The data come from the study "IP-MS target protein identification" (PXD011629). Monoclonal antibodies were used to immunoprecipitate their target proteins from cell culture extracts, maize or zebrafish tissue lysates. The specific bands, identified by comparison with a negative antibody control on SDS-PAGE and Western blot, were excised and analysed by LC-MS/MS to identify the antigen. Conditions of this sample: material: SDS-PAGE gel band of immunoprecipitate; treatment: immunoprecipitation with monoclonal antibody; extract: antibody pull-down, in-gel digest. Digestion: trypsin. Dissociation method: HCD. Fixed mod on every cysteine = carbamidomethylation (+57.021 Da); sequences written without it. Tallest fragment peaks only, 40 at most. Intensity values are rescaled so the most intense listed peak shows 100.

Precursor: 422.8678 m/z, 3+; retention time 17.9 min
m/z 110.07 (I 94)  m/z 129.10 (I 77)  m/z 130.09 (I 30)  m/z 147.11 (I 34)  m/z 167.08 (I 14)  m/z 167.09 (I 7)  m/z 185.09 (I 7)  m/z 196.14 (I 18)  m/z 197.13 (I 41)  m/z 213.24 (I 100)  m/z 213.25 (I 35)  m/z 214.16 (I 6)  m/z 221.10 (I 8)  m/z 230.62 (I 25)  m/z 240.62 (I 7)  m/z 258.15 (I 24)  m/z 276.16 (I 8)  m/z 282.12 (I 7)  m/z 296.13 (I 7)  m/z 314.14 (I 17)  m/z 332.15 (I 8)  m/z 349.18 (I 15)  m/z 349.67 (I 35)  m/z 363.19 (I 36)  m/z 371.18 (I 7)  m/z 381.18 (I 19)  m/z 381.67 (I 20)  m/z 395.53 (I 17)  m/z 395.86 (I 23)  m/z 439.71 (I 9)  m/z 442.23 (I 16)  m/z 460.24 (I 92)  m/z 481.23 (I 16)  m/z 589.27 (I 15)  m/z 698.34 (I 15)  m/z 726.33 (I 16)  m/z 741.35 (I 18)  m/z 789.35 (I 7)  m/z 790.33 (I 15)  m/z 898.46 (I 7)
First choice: QLM[Oxidation]HSGHPSEK
Posterior probability: 99%
Matched intensity: 57% | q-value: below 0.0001 | Protein: Spectrin beta chain, non-erythrocytic 1 (SPTBN1, Q01082) | Position in protein: 914-924
Assignments:
ion	m/z
imm(H)	110.07
y1-H2O+	129.10
y1-NH3+	130.09
y1+	147.11
PS-H2O internal	167.08
PS internal	185.09
a2+	214.16
y4++	230.62
y2-H2O+	258.15
y2+	276.16
HSG internal	282.12
PSE-H2O internal	296.13
PSE internal	314.14
y3+	363.19
y7++	371.18
y8++	439.71
y4-H2O+	442.23
y4+	460.24
y7+	741.35
b7-H2O+	789.35
b7-NH3+	790.33